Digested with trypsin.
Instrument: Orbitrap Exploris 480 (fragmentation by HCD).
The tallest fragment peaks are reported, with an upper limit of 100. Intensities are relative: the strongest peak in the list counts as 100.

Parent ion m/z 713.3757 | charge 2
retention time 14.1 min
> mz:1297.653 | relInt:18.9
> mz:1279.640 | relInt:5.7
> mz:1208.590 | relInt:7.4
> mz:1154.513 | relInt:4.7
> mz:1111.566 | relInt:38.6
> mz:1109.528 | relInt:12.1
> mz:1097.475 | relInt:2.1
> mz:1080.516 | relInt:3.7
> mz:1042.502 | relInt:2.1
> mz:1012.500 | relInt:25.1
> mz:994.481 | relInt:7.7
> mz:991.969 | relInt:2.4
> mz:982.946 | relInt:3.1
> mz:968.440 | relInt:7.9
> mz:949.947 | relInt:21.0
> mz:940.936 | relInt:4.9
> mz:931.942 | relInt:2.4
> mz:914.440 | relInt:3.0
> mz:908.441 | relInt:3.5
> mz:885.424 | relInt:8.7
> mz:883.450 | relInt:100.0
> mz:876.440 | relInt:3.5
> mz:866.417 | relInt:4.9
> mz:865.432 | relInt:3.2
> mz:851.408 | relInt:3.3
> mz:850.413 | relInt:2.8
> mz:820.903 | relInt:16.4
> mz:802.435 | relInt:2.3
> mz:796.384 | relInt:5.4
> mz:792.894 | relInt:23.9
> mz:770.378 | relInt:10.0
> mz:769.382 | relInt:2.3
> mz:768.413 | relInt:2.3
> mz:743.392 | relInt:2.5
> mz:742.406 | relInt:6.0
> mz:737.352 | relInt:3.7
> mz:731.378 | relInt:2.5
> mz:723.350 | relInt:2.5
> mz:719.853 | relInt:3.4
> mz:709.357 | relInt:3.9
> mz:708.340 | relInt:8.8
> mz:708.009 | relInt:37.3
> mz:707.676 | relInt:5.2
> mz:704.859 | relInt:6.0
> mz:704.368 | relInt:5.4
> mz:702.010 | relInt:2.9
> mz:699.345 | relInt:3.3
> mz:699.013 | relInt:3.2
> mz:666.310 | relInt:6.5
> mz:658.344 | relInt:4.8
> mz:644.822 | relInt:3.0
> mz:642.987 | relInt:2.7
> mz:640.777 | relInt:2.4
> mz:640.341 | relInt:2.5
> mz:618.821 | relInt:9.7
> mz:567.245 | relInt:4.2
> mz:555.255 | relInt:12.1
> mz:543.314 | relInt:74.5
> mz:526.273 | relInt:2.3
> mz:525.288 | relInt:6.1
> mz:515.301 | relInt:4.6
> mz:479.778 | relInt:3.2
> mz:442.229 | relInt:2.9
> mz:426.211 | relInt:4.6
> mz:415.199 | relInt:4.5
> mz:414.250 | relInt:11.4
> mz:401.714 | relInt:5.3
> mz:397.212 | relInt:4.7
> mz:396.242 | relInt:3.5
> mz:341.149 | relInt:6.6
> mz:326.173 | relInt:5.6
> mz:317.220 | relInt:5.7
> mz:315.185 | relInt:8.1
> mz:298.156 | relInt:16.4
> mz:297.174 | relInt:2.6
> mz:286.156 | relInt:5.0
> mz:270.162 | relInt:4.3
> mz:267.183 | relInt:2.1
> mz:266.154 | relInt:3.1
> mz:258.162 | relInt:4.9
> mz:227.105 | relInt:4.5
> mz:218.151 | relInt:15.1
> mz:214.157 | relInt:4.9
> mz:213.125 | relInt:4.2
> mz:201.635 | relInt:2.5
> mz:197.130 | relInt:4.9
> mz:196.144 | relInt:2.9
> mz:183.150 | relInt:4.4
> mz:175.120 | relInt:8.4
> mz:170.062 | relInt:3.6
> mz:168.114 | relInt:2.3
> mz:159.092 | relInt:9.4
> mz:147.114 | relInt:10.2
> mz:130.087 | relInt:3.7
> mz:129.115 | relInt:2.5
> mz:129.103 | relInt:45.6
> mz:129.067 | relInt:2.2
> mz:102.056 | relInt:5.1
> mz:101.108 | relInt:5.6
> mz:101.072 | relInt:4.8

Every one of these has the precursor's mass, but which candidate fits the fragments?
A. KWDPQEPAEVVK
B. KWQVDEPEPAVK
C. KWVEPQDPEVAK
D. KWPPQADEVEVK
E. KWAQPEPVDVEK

Option C: KWVEPQDPEVAK.

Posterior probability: 99%
Peak labels:
immonium Q	101.07
a1+	101.11
immonium E	102.06
y1-H2O+	129.10
y1-NH3+	130.09
y1+	147.11
immonium W	159.09
y2+	218.15
internal EP	227.11
internal WV-CO	258.16
internal WV	286.16
b2-H2O+	297.17
b2-NH3+	298.16
b2+	315.19
y3+	317.22
internal VEP	326.17
internal PQD	341.15
b3-H2O+	396.24
internal PEVA	397.21
b3+	414.25
internal WVE	415.20
y8++	442.23
b4-H2O+	525.29
b4-NH3+	526.27
y5+	543.31
internal PQDPE	567.25
b5+	640.34
y6+	658.34
internal PQDPEV	666.31
precursor-H2O++	704.37
precursor-NH3++	704.86
b6+	768.41
y7-NH3+	769.38
b7-H2O+	865.43
b7-NH3+	866.42
y8+	883.45
y9-H2O+	994.48
y9+	1012.50
b9+	1109.53
y10+	1111.57
b10+	1208.59
b11+	1279.64
y11+	1297.65